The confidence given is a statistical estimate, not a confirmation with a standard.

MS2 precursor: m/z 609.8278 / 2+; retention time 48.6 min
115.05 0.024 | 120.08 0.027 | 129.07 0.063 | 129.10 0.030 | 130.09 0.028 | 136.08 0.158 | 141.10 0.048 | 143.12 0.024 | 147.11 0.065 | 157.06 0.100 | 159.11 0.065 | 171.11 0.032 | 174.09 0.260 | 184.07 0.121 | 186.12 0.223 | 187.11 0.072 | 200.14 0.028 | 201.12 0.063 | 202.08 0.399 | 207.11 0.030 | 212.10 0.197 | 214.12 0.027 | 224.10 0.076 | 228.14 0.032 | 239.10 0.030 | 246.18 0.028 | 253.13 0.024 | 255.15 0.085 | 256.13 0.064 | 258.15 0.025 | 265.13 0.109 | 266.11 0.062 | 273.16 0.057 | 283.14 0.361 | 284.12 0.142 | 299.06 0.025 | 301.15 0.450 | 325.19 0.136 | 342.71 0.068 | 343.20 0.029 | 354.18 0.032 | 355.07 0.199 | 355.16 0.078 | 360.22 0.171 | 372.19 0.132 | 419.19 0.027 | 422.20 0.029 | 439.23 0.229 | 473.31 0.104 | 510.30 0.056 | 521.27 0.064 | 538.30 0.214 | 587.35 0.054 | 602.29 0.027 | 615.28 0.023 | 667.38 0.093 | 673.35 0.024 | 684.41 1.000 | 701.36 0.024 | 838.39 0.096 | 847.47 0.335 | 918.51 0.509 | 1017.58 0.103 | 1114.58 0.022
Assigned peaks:
mz,ion
129.10,y1-H2O
130.09,y1-NH3
136.08,imm Y
143.12,internal VA-CO
147.11,y1
159.11,internal SV-CO
171.11,internal VA
174.09,a2
184.07,b2-H2O
186.12,internal NV-CO
187.11,internal SV
200.14,internal NL-CO
202.08,b2
212.10,internal PN
214.12,internal NV
228.14,internal NL
246.18,y2
258.15,internal SVA
273.16,a3
283.14,b3-H2O
284.12,b3-NH3
301.15,b3
325.19,internal PNL
342.71,y6^2+
343.20,y3-NH3
354.18,b4-H2O
355.16,b4-NH3
360.22,y3
372.19,b4
439.23,internal PNLN
473.31,y4
538.30,internal PNLNV
587.35,y5
615.28,b6-NH3
667.38,y6-NH3
684.41,y6
847.47,y7
918.51,y8
1017.58,y9
Peptide: NSVAYPNLNVK, probability 0.99
Mass error: +0.5 ppm
Intensity explained: 81%
Backbone bonds with an ion: 9 of 10
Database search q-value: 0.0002
From protein: Transketolase, central and C-terminal (Sedoheptulose-7-phosphate:D-glyceraldehyde-3-phosphate glycolaldehydetransferase) (tkt', Q185J5)

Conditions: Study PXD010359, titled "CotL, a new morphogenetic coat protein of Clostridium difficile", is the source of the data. The sample was taken from Clostridioides difficile 630. Conditions of this sample: strain: 630; material: spores; extract: total spore proteins, urea 8 M. Peptides were generated by digestion with trypsin. The spectra come from Q Exactive HF, and fragmentation was by HCD.